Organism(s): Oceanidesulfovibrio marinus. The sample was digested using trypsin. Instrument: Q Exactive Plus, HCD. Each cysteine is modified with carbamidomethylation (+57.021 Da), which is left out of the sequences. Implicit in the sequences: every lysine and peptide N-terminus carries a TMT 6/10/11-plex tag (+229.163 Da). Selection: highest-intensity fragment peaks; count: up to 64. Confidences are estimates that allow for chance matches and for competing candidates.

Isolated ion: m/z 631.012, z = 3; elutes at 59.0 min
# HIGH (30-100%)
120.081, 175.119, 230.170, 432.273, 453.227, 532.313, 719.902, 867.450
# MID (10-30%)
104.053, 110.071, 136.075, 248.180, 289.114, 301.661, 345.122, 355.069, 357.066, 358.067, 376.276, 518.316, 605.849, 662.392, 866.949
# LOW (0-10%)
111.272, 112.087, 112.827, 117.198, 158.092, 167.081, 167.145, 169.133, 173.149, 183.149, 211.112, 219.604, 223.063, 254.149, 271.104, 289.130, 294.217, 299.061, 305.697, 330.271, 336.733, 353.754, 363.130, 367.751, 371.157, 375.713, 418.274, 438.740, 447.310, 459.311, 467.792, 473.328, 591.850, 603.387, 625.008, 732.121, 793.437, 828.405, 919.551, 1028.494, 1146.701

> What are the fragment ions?
m/z 719.902: b8^2
m/z 453.227: y3
m/z 175.119: y1
m/z 120.081: imm(F)
m/z 230.170: whole tag
m/z 532.313: b5^2
m/z 432.273: b3^2
m/z 605.849: b6^2
m/z 104.053: imm(M)
m/z 662.392: b7^2
m/z 289.130: y2-NH3
m/z 158.092: y1-NH3
m/z 793.437: b9^2
m/z 828.405: y6
m/z 1028.494: y8
m/z 294.217: b1^2
m/z 625.008: prec-H2O^3
m/z 367.751: b2^2
m/z 112.087: imm(R-NH3)
m/z 467.792: b4^2

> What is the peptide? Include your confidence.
{"KFEAEFLDFMR": "99%"}